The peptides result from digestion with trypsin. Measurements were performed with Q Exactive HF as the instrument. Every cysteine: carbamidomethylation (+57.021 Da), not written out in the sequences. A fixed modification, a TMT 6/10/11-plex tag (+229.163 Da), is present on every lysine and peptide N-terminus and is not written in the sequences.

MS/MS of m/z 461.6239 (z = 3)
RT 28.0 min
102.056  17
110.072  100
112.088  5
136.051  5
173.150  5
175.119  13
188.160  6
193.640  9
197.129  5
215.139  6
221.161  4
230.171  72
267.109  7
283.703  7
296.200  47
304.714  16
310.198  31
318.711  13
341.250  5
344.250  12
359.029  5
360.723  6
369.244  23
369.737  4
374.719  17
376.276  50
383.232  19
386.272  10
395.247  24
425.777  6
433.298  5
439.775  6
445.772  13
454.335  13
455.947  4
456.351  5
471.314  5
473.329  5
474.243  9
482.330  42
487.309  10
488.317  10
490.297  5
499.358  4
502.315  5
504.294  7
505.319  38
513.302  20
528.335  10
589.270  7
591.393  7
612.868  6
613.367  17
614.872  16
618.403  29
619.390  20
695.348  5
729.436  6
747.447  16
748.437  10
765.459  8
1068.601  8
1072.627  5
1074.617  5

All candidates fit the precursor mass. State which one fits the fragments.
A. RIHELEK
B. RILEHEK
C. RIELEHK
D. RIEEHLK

Answer: A
Matched b and y ion counts: 12 for A, 7 for B, 5 for C and 5 for D.

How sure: 98%
Fragment ions: 110.072 imm. H | 230.171 whole tag | 376.276 y1 | 482.330 b2-17 | 505.319 y2 | 310.198 b3-17^2+ | 618.403 y3 | 619.390 b3-17 | 383.232 b4^2+ | 374.719 b4-17^2+ | 102.056 imm. E | 747.447 y4 | 318.711 b3^2+ | 748.437 b4-17 | 487.309 y2-18 | 386.272 b1 | 193.640 b1^2+ | 765.459 b4 | 504.294 b6^2+ | 267.109 internal HE | 729.436 y4-18 | 439.775 b5^2+ | 490.297 y6-18^2+ | 112.088 imm. R-17 | 499.358 b2 | 455.947 prec-17^3+